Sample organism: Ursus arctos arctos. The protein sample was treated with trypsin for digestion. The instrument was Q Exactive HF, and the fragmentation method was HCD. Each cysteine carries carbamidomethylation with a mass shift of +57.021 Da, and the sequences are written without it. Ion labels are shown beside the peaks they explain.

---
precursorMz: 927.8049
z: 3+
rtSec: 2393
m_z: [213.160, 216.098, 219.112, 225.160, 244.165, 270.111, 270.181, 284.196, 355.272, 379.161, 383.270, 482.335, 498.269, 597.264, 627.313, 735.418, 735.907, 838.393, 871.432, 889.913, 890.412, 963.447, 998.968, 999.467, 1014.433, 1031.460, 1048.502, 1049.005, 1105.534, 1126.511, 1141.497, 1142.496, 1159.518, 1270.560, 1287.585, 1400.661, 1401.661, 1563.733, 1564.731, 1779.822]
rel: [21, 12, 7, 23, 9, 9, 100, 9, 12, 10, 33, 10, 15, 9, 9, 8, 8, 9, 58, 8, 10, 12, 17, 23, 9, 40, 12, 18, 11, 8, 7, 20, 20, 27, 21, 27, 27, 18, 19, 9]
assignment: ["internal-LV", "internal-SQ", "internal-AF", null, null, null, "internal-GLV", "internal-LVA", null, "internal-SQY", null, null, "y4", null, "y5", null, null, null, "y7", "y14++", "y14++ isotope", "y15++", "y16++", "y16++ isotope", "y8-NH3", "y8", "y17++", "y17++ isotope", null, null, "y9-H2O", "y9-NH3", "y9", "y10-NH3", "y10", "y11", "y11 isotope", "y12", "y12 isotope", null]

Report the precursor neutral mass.
The m/z less the proton mass (1.00728), all multiplied by 3, is 2780.393 Da.

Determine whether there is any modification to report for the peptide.
No modifications to list.

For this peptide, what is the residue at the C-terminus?
K, that is, lysine.

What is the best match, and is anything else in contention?
- FRGLVLVAFSQYLQQCPFEDHVK: fairly high

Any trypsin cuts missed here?
1 altogether: after R2.

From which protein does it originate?
Albumin (ALB, A0A384C9B0, Ursus maritimus), residues 43 to 65.

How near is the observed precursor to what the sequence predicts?
Taking 927.8109 as the calculated m/z, the error equals -6.5 ppm.